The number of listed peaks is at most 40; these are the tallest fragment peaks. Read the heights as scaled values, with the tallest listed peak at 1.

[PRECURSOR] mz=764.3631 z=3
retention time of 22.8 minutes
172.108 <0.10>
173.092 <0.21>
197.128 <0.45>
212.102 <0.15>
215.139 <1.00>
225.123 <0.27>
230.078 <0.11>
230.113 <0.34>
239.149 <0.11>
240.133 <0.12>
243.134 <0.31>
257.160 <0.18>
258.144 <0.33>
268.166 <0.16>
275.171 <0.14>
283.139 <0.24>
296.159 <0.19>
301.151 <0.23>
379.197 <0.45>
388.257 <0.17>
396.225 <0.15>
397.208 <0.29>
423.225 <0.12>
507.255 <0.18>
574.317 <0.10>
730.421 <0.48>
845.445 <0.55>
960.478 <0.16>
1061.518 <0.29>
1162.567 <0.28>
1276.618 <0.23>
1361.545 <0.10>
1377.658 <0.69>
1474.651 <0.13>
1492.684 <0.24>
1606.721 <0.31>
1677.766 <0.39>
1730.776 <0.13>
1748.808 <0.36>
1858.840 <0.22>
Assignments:
y2	275.171
y3	388.257
y5	574.317
y6	730.421
y7	845.445
y7^2+	423.225
y8	960.478
y9	1061.518
y10	1162.567
y11	1276.618
y12	1377.658
y13	1492.684
y14	1606.721
y15	1677.766
y16	1748.808
b2	243.134
y2-18	257.160
y2-17	258.144
y16-18	1730.776
y17-18	1858.840
b2-18	225.123
b3-18	296.159
b4-18	397.208
a2	215.139
int. AT	173.092
int. TQ-18	212.102
int. ND	230.078
int. TQ	230.113
int. ATQ-18	283.139
int. ATQ	301.151
Possible sequences:
  ELATQAANDTNTTDDRGEIQK	very strong
Calculated monoisotopic mass: 2290.0673 Da | Bond coverage: 15 of 20 | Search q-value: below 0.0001 | Organism: Priestia megaterium | Precursor neutral mass: 2290.067 Da | Order not fixed by the main ion series: E1-L2, A3-Q5, G17-E18, Q20-K21

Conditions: The sample was obtained from Priestia megaterium NBRC 15308 = ATCC 14581. Recorded for this sample: strain: NBRC 15308 (ATCC 14581). enzyme=trypsin. Which instrument? Q Exactive.